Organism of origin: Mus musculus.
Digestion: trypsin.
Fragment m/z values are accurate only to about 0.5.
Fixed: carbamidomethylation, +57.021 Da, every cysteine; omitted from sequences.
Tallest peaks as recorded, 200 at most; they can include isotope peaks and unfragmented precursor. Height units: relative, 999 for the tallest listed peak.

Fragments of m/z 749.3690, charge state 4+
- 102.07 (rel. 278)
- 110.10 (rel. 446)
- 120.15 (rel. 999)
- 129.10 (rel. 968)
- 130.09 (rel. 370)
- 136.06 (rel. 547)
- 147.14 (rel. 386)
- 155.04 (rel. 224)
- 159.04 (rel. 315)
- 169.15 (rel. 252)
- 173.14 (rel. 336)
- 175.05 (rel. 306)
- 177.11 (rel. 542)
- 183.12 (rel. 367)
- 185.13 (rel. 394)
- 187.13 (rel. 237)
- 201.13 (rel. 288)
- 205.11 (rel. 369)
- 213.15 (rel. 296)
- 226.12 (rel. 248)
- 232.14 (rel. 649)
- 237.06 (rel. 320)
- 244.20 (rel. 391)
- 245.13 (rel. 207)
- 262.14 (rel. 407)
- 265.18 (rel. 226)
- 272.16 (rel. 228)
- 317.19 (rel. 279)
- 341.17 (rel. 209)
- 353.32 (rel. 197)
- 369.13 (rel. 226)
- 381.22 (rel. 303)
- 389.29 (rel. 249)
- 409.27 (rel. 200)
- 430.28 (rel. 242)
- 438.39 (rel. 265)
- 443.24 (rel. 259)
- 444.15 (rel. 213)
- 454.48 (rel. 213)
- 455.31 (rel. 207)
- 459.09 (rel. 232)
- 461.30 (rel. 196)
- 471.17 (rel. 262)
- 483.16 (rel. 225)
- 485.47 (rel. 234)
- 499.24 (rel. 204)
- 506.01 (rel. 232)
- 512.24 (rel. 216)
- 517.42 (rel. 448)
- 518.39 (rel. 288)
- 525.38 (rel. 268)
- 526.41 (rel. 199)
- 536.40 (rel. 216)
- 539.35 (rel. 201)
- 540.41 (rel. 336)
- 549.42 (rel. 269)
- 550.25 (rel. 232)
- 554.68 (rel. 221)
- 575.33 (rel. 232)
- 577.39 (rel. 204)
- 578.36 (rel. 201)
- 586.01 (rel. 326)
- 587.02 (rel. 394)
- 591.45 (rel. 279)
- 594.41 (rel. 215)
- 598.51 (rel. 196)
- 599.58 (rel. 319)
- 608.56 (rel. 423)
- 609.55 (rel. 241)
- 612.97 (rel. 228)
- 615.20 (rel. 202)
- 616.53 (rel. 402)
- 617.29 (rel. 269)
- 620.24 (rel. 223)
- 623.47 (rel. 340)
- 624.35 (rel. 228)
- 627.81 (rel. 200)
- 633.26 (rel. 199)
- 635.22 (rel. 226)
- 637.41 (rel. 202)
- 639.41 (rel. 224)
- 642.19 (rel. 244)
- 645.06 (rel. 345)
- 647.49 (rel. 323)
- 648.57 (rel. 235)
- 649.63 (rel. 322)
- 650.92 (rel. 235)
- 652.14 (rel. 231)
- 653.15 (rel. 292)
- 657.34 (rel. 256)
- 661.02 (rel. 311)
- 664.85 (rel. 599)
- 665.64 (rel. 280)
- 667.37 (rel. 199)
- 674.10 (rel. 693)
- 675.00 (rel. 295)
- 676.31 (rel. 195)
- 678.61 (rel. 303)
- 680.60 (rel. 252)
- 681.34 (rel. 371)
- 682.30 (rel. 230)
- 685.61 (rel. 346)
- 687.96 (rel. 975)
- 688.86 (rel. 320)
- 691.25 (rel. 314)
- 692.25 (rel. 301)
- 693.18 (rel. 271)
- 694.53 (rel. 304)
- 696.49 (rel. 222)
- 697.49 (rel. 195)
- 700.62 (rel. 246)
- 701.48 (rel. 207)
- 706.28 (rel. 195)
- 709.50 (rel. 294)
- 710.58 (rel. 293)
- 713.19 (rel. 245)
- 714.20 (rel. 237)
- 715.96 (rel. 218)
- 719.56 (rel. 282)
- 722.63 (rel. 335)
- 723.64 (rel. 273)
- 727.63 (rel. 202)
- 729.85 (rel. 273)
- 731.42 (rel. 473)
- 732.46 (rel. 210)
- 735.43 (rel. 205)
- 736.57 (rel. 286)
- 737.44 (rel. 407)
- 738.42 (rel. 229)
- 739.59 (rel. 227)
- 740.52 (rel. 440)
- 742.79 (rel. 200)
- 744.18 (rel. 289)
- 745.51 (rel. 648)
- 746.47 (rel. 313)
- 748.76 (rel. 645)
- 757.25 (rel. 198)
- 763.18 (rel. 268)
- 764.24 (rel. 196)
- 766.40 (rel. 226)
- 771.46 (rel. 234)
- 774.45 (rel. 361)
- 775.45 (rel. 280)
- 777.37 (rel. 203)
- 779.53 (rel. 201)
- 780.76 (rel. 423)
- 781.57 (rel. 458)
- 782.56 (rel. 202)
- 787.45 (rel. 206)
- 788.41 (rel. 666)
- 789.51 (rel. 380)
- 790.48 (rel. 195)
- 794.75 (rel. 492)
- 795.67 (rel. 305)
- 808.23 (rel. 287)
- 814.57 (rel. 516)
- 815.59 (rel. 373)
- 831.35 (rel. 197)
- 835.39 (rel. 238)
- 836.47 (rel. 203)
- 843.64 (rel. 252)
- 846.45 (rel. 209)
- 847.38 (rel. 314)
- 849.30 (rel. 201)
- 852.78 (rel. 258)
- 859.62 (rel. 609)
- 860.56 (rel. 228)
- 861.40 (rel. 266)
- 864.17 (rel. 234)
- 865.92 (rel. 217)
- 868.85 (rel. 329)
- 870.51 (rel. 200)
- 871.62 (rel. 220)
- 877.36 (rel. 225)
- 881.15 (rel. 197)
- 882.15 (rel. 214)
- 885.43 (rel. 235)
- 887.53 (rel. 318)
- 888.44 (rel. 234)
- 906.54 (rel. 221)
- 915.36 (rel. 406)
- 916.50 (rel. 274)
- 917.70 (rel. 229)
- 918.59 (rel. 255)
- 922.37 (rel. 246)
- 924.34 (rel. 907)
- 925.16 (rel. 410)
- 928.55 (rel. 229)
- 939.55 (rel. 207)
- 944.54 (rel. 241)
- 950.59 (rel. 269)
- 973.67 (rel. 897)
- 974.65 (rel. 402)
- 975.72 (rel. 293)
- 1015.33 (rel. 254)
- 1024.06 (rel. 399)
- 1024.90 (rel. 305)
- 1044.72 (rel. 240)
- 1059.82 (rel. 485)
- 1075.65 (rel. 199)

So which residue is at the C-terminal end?
K, that is, lysine.

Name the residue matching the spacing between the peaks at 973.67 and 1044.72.
That is a gap of 71.05, so it matches alanine (A) (residue mass 71.04).

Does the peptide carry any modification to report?
None to report.

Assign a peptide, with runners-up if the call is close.
TGLKAHEPTYFTVDCTEAGQGDVSIGIK
P(correct): 99%

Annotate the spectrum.
147.14 -> y_1 | 317.19 -> y_3 | 430.28 -> y_4 | 517.42 -> y_5 | 616.53 -> y_6 | 731.42 -> y_7 | 788.41 -> y_8 | 973.67 -> y_10 | 1044.72 -> y_11 | 272.16 -> b_3 | 608.56 -> b_6 | 737.44 -> b_7 | 674.10 -> b_12++ | 244.20 -> a_3 | 110.10 -> immonium H | 120.15 -> immonium F | 136.06 -> immonium Y | 732.46 -> y_7 isotope | 738.42 -> b_7 isotope | 789.51 -> y_8 isotope | 974.65 -> y_10 isotope